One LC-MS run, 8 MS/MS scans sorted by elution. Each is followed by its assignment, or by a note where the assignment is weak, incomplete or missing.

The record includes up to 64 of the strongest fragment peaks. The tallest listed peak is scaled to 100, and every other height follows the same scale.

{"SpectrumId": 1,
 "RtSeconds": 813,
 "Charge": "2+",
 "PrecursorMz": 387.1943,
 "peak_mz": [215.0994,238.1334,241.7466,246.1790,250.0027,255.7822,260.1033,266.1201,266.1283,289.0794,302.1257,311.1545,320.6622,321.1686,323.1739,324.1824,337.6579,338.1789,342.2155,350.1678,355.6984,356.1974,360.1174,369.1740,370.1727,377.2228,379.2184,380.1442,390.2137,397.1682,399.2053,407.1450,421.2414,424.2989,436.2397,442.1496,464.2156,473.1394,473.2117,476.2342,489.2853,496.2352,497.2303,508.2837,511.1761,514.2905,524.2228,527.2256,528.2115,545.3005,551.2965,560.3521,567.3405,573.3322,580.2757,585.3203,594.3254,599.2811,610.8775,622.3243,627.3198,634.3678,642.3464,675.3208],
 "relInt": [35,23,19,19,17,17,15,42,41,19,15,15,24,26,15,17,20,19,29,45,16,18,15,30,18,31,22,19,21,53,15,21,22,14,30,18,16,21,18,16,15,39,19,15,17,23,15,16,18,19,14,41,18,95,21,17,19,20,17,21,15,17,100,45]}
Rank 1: MGAHMVK, probability 98%
Elemental formula: C32H56N10O8S2
Source protein: Uncharacterized protein (CCNA_00728, A0A0H3C6F9)
What each peak is:
y2	246.1790
b3	260.1033
a4	369.1740
y3	377.2228
b4	397.1682
y4	514.2905
b5	528.2115
y5	585.3203
y6	642.3464

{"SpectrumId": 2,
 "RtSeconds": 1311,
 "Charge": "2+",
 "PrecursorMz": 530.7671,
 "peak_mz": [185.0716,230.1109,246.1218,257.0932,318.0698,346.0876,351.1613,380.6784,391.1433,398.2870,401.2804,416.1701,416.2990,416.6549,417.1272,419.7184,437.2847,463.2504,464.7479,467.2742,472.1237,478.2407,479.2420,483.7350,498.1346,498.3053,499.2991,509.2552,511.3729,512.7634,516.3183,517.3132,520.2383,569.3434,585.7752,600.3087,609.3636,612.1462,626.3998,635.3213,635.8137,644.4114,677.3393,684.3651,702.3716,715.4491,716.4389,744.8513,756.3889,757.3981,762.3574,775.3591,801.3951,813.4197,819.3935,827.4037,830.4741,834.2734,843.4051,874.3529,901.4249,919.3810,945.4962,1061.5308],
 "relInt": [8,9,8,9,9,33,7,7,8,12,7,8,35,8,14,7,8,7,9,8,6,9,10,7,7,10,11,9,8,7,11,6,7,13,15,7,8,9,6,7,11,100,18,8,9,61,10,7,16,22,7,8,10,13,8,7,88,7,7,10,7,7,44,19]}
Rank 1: DDDADLLRK, probability 99%
Elemental formula: C43H73N13O18
Source protein: Ribosomal RNA large subunit methyltransferase J (rlmJ, A0A0H3C6L3)
What each peak is:
b3	346.0876
y3-H2O	398.2870
y3	416.2990
b4	417.1272
y8-NH3^2+	464.7479
int. DLLR	498.3053
y4-H2O	511.3729
y5-H2O	626.3998
y5	644.4114
y6	715.4491
y7	830.4741
y8	945.4962

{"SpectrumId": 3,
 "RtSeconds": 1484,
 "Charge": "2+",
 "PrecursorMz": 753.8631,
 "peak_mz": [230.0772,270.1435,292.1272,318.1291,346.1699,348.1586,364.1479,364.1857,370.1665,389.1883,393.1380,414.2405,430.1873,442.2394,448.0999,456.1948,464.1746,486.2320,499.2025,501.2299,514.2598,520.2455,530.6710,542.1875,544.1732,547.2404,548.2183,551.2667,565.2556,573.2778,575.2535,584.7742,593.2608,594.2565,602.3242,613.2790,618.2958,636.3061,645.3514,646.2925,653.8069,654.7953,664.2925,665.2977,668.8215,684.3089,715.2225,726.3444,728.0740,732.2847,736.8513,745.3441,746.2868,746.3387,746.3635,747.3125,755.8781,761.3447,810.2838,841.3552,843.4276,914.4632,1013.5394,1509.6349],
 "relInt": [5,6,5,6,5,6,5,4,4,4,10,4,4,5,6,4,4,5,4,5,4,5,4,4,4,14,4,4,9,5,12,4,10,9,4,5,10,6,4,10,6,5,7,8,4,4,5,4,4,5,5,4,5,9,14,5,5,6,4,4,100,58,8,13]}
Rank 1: YGGDTVAPGSADLQR, probability 90%
Elemental formula: C63H99N19O24
Source protein: Secreted protein (CCNA_00391, A0A0H3C573)
What each peak is:
int. GGD	230.0772
b4	393.1380
y4-NH3	514.2598
b6-H2O	575.2535
b6	593.2608
y5	602.3242
b7-H2O	646.2925
b7	664.2925
prec-NH3^2+	745.3441
b8	761.3447
y8	843.4276
y9	914.4632
y10	1013.5394

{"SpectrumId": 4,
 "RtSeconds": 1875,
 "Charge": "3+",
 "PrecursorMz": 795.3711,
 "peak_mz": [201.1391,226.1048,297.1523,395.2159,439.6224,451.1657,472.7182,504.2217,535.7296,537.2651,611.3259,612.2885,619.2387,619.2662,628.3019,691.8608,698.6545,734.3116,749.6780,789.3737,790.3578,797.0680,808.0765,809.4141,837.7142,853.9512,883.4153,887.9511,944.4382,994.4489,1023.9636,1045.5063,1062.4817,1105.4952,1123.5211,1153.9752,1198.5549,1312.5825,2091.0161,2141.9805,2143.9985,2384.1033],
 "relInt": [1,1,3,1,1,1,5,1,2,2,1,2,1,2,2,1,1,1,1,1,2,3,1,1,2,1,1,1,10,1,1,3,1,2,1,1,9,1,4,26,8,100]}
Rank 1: ELPGEDREAWEKPLDEEGER, probability 90%
Elemental formula: C101H154N28O39
Source protein: DNA 3'-5' helicase (addA, A0A0H3CCR6)
What each peak is:
y8^2+	472.7182
y5	619.2662
prec-H2O^3+	789.3737
b15^2+	883.4153
y8	944.4382
y16^2+	994.4489
y18-H2O^2+	1062.4817
b19^2+	1105.4952
b11	1312.5825
y18	2141.9805
prec	2384.1033

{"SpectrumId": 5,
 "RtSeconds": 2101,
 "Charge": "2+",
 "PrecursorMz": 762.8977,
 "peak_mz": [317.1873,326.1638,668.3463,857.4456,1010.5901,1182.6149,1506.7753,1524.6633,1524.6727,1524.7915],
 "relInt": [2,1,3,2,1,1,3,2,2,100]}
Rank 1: WRLPDVSPAADAAR, probability 60%
What each peak is:
y3	317.1873
b2-NH3	326.1638
b5	668.3463
y9	857.4456
y12	1182.6149
prec	1524.7915

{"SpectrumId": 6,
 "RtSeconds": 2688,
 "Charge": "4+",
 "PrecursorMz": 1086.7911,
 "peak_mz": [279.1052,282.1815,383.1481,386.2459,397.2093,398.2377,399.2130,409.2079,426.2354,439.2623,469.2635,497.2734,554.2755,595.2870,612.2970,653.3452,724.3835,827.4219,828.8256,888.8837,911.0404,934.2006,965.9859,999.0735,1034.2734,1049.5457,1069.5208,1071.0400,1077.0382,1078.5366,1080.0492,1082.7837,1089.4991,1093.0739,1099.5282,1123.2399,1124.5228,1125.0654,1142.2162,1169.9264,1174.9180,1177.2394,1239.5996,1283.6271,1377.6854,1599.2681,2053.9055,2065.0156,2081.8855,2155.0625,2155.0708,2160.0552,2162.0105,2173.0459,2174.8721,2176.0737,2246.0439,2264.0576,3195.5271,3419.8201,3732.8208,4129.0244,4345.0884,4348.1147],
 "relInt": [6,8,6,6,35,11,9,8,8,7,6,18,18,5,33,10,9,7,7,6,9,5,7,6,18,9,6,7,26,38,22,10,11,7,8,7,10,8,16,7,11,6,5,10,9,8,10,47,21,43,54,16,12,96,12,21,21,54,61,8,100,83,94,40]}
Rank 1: TNPIADPIVEVPDTDAM(ox)SPLVHMDSTPEGAVTVWINRPDK, probability 50% or TNPIADPIVEVPDTDAMSPLVHM(ox)DSTPEGAVTVWINRPDK, probability 10%
Positional isomers that this scan does not fully resolve.
What each peak is, taking the likeliest candidate:
int. PIA	282.1815
int. PIAD	397.2093
a4	398.2377
b4-NH3	409.2079
b4	426.2354
b5	497.2734
b6	612.2970
y19^2+	1077.0382
y32^3+	1174.9180
y38^2+	2065.0156
y29	3195.5271
y34	3732.8208
y38	4129.0244

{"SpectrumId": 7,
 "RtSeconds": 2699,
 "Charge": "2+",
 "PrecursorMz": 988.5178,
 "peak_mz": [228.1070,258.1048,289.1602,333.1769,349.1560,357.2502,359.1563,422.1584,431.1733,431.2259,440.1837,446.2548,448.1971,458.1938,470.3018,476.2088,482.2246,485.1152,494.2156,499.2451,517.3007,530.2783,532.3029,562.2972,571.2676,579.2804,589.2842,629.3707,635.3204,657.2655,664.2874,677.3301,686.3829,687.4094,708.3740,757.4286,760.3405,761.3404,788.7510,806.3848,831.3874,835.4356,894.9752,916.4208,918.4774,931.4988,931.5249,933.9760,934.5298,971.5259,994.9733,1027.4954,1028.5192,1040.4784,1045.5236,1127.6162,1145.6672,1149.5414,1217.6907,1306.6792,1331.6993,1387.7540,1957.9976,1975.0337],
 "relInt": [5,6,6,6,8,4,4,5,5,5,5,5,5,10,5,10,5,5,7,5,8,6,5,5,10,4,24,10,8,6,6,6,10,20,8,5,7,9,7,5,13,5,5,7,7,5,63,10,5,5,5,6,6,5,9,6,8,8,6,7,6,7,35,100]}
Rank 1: TSSEALGNATLPFGLALADK, probability 90%
Elemental formula: C87H142N22O30
Source protein: Alanine dehydrogenase (CCNA_03689, A0A0H3CC84)
What each peak is:
b3-H2O	258.1048
y3	333.1769
y4	446.2548
b5-H2O	458.1938
y5	517.3007
b6-H2O	571.2676
b6	589.2842
y7	687.4094
b8	760.3405
b9	831.3874
y9	931.5249
b11-H2O	1027.4954
b11	1045.5236
y11	1145.6672
y14	1387.7540

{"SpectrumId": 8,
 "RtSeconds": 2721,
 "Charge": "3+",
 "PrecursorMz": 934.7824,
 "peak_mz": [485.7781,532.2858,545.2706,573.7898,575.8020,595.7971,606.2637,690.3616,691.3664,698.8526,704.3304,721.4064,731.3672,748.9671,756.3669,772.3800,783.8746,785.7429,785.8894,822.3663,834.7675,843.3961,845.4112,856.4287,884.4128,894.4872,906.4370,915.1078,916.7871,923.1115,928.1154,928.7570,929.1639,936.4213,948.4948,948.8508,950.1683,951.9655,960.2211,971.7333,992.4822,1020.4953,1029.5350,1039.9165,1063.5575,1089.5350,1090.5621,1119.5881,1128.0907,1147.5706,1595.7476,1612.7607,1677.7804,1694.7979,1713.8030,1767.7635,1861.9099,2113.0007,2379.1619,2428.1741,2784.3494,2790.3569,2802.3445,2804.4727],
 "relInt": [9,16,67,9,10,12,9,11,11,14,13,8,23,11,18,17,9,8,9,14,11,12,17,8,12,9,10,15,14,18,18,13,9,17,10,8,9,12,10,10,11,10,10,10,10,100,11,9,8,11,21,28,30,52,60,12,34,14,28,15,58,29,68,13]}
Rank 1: VREGFTPLYDAFDTTPFNDIEGAAR, probability 90%
Elemental formula: C126H184N32O41
Source protein: Acetylornithine aminotransferase 1 (argD1, Q9AAL3)
What each peak is:
b9^2+	532.2858
y10^2+	545.2706
y11^2+	595.7971
b6	690.3616
b12^2+	698.8526
y7	731.3672
b13^2+	756.3669
y8	845.4112
y9	992.4822
b9	1063.5575
y10	1089.5350
b14-NH3	1595.7476
b14	1612.7607
b15	1713.8030
y19	2113.0007
prec	2802.3445

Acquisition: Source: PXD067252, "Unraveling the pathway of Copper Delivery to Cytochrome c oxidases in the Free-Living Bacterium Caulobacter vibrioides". organism=Caulobacter vibrioides NA1000. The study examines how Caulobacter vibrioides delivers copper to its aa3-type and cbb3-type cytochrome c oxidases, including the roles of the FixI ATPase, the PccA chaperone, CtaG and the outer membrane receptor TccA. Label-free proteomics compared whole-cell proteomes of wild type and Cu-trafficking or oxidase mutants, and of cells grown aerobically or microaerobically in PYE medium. Protease for the digest: trypsin. Instrument = timsTOF Pro.